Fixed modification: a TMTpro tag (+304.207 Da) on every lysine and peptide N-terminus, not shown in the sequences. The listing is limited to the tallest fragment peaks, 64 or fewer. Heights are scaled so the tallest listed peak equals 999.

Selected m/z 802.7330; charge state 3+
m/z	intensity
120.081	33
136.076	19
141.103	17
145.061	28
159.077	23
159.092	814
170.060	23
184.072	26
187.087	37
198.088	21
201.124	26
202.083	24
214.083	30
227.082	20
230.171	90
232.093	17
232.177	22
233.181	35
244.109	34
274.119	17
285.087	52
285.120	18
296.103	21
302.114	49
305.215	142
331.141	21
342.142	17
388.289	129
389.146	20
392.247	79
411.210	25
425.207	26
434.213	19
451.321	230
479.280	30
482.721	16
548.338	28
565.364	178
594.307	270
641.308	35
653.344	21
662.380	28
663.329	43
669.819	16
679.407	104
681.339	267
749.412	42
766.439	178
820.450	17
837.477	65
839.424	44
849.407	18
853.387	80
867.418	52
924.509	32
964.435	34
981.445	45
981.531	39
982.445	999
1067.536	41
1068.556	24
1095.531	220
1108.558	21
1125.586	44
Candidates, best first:
1) SSDSWDIWGSGSASNNK 99%
Elemental formula: C91[13C]14H158N24[15N]4O36 | Calculated monoisotopic mass: 2405.1745 Da | Share of listed intensity explained: 84% | Protein match: ADP-ribosylation factor GTPase-activating protein 1 (Arfgap1, Q62848) | Position in protein: 359-375 | Organism: Rattus norvegicus | Observed mass: 2405.177 Da | Residues whose order the peaks leave open: none
What each peak is: b6 at 982.45, immonium W at 159.09, b3 at 594.31, b4 at 681.34, y1 at 451.32, b7 at 1095.53, y2 at 565.36, y4 at 766.44, tag ion at 305.22, y3 at 679.41, b1 at 392.25, y5 at 837.48, b5 at 867.42, WD internal at 302.11, a5 at 839.42, y9 at 1125.59, b4-H2O at 663.33, y4-NH3 at 749.41, a7 at 1067.54, y7 at 981.53, WG internal at 244.11, b6-H2O at 964.44, y6 at 924.51, SGS-H2O internal at 214.08, b2 at 479.28, y2-NH3 at 548.34, y3-NH3 at 662.38, GS internal at 145.06, SN-H2O internal at 184.07, SN internal at 202.08, y8 at 1068.56, SA internal at 159.08, a4 at 653.34, WGS internal at 331.14, y9-NH3 at 1108.56, DSW internal at 389.15, b5-H2O at 849.41, SGS internal at 232.09, SW internal at 274.12, y5-NH3 at 820.45

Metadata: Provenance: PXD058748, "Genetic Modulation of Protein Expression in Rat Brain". The sample originates from Rattus norvegicus. Digested with trypsin. Fragmentation: HCD; instrument: Orbitrap Fusion.